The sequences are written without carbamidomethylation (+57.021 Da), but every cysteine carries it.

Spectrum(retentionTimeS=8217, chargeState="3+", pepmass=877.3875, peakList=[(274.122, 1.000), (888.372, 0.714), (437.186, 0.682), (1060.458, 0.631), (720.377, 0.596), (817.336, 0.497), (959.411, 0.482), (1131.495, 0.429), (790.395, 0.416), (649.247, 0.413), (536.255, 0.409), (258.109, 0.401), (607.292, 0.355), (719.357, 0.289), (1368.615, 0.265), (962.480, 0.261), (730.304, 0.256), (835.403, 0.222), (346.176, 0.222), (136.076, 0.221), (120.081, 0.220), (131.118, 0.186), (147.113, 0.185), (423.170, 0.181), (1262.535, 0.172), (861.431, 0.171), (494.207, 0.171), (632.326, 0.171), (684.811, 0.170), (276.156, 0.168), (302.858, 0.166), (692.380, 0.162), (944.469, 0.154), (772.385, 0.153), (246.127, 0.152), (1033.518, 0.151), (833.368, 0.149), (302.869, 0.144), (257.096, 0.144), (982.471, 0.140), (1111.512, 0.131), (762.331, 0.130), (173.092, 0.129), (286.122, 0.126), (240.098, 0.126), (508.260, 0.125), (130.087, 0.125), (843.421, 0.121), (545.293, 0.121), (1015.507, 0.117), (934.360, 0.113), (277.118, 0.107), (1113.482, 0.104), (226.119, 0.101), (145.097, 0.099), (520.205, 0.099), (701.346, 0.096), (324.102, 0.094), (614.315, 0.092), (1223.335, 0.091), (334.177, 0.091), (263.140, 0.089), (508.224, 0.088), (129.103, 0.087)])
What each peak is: b2 274.122, y8 888.372, b3 437.186, y10 1060.458, b6 720.377, y7 817.336, y9 959.411, y11 1131.495, y8-H3PO4 790.395, b4 536.255, internal EQ 258.109, b5 607.292, y7-H3PO4 719.357, b11 1368.615, y10-H3PO4 962.480, y6 730.304, b7 835.403, imm Y 136.076, imm F 120.081, y1 147.113, internal CYV 423.170, y12 1262.535, y9-H3PO4 861.431, internal CYVA 494.207, y6-H3PO4 632.326, y2 276.156, a6 692.380, a2 246.127, y11-H3PO4 1033.518, b8 982.471, b9 1111.512, internal AT 173.092, internal EQ-H2O 240.098, a4 508.260, y1-NH3 130.087, y5-H3PO4 545.293, internal FE 277.118, y11-H2O 1113.482, internal AT-CO 145.097, internal DFEQ 520.205, internal CY 324.102, internal YVA 334.177, internal YV 263.140, y1-H2O 129.103
Candidate sequences:
1. LCYVALDFEQEMATAASSSS(+79.97)LEK (65%)
2. LCYVALDFEQEMATAASSS(+79.97)SLEK (30%)
Precursor neutral mass: 2629.141 Da

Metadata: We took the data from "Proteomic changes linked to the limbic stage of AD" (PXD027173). The sample originates from Homo sapiens. Sample conditions: material: brain tissue, entorhinal cortex; clinical group: Alzheimer's disease (Braak stage III-IV); extract: Fe(III)-IMAC phosphopeptide enrichment. Digestion was done with trypsin. Measured on Q Exactive HF (HCD).